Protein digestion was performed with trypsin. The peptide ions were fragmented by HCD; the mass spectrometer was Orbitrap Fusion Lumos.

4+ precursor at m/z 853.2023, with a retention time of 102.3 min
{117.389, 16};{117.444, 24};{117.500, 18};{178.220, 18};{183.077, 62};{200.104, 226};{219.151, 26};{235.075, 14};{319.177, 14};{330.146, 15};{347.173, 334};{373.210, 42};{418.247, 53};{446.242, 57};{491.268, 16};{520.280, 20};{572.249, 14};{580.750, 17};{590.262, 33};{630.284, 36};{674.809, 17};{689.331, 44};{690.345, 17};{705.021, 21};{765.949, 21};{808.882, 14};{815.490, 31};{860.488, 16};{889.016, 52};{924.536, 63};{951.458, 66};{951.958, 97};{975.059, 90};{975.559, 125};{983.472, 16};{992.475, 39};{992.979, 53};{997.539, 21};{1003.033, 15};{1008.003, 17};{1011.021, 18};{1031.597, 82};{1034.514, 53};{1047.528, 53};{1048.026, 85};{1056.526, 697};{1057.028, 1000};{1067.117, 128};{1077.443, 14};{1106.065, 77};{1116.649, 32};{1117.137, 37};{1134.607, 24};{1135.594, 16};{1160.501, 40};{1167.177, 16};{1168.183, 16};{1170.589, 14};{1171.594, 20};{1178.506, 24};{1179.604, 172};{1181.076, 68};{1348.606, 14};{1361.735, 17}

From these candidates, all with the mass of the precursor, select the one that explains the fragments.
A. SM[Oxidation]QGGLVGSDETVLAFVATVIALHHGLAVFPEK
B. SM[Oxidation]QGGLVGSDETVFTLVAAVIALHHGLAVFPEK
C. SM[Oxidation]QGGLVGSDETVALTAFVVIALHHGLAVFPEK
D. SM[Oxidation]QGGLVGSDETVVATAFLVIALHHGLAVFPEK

Candidate C.

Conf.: 99%
Fragment assignments: b(2) 235.075; y(3) 373.210; y(4) 520.280; b(6)-H2O 572.249; b(6) 590.262; b(7) 689.331; y(14)++ 765.949; y(15)++ 815.490; y(8) 860.488; y(16)++ 889.016; y(17)++ 924.536; y(18)++ 975.059; y(18)++ iso1 975.559; y(9) 997.539; y(19)++ 1031.597; y(20)++ 1067.117; b(11) 1077.443; y(21)++ 1116.649; y(10) 1134.607; b(12)-H2O 1160.501; y(22)++ 1167.177; b(12) 1178.506; b(14) 1348.606